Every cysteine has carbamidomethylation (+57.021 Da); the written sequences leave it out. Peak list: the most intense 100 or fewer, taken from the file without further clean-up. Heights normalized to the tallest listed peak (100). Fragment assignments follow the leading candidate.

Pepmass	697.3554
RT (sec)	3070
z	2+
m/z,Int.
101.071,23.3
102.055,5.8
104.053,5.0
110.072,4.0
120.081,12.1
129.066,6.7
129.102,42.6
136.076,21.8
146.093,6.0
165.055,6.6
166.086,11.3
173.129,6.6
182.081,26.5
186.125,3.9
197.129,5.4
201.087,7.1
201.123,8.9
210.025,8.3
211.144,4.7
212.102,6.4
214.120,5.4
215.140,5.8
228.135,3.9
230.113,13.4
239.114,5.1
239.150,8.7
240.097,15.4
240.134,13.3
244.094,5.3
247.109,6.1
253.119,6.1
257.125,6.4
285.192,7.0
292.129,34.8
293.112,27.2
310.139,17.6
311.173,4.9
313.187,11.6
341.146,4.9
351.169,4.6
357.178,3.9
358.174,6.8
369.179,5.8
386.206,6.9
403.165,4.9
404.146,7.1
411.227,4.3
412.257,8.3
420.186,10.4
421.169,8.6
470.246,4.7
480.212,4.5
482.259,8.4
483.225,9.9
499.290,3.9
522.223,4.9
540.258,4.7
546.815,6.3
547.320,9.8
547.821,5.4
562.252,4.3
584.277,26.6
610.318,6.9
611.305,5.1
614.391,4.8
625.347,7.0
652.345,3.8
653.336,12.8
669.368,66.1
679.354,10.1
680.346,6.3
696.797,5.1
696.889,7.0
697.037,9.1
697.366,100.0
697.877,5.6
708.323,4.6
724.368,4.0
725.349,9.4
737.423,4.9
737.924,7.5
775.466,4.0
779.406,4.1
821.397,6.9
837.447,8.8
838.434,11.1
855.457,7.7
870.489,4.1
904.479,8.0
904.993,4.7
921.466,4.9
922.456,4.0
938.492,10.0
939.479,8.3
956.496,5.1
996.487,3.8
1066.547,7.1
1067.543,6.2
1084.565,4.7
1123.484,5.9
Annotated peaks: 182.081 [y(1)]; 310.139 [y(2)]; 386.206 [b(3)]; 499.290 [b(4)]; 855.457 [b(7)]; 956.496 [b(8)]; 1084.565 [b(9)]; 292.129 [y(2)-H2O]; 293.112 [y(2)-NH3]; 420.186 [y(3)-H2O]; 421.169 [y(3)-NH3]; 522.223 [y(4)-NH3]; 239.150 [b(2)-H2O]; 240.134 [b(2)-NH3]; 369.179 [b(3)-NH3]; 482.259 [b(4)-NH3]; 610.318 [b(5)-H2O]; 611.305 [b(5)-NH3]; 724.368 [b(6)-H2O]; 725.349 [b(6)-NH3]; 837.447 [b(7)-H2O]; 838.434 [b(7)-NH3]; 938.492 [b(8)-H2O]; 939.479 [b(8)-NH3]; 470.246 [b(8)-NH3^2]; 1066.547 [b(9)-H2O]; 101.071 [a(1)]; 357.178 [internal IEN]; 358.174 [internal TQQ]; 102.055 [immonium E]; 136.076 [immonium Y]; 1067.543 [b(9)-H2O+i]
Suggested sequence: QKEIENLTQQY (90%)
Elemental formula: C60H96N16O22; Intensity explained: 34%; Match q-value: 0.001; Protein match: Myosin-11 (MYH11, P35749); Species: Homo sapiens; Measured neutral mass: 1392.696 Da; Order not fixed by the main ion series: Q1-E3, E5-L7

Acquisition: The sample was obtained from Homo sapiens. Sample conditions: material: prefrontal cortex, sarkosyl-insoluble filament extract; clinical group: FTLD-TDP type C; extract: sarkosyl-insoluble, chymotrypsin digest; fraction: 1. The proteins were cleaved with chymotrypsin. Instrument used: Q Exactive Plus. Fragmentation used: HCD.